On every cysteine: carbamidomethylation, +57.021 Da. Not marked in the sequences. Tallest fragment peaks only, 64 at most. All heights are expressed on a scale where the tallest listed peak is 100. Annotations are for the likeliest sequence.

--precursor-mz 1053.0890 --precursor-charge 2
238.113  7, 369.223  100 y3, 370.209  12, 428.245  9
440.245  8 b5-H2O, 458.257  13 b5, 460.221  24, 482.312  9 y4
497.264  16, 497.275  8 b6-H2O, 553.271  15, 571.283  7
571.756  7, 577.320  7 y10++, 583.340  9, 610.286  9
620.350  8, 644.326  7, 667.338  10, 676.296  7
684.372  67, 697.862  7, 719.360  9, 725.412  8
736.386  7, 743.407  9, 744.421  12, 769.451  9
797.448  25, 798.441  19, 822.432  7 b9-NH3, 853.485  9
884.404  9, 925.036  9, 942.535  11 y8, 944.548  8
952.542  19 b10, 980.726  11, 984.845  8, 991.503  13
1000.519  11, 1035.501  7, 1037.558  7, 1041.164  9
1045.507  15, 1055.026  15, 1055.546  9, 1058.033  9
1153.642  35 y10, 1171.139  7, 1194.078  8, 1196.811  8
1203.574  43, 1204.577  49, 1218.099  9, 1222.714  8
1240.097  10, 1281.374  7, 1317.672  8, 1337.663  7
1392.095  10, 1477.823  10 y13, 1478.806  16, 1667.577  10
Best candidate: GLSISGLNPLPNPSYLLPPR
Reliability: probable, 85%
Elemental formula: C97H157N25O27; Error: -2.2 ppm; Matched intensity: 25%; Cleavages seen: 6 of 19; Protein: Alpha-internexin (INA, Q16352); Organism: Homo sapiens; Cleavage: one end was not made by the enzyme

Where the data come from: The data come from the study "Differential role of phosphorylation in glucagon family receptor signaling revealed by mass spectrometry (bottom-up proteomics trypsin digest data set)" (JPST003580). Sample species: Homo sapiens. Sample conditions: strain: FreeStyle 293-F; material: cells; treatment: glucagon (1-29); dose: 1 µM; time: 10 min. The peptides result from digestion with trypsin.